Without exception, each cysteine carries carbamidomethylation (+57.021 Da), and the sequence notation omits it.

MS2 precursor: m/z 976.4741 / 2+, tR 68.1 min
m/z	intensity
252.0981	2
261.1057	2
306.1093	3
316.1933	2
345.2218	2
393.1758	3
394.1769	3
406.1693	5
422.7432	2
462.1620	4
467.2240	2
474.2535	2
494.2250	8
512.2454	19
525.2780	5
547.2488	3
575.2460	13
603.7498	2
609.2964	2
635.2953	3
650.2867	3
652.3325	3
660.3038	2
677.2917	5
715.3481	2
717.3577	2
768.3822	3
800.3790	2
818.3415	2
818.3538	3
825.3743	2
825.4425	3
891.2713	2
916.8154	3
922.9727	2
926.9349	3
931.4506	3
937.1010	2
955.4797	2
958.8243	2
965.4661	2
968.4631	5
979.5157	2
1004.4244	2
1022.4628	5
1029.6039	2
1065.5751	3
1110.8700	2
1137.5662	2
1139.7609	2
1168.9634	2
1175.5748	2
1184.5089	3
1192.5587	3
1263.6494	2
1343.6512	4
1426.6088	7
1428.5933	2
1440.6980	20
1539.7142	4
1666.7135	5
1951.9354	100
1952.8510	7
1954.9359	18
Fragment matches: 345.2218 is y3 +GLR | 825.4425 is y6 +FFW | 1343.6512 is y10 | 1440.6980 is y11 +P | 926.9349 is y15(2+) | 512.2454 is b5 | 609.2964 is b6 +P | 818.3538 is b8-17 | 1951.9354 is prec
Best hit: VPNSNPPEYEFFWGLR
Estimated confidence: probable
Elemental formula: C93H126N22O25
Calculated mass: 1950.9264 Da
Mass error: +3.7 ppm
Intensity explained: 45%
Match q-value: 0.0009
Species: Homo sapiens
Measured neutral mass: 1950.934 Da
Order not shown by the fragments: P2-N5, P7-E10, F11-W13, G14-R16

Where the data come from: The sample under study is from Homo sapiens. Proteolysis: trypsin.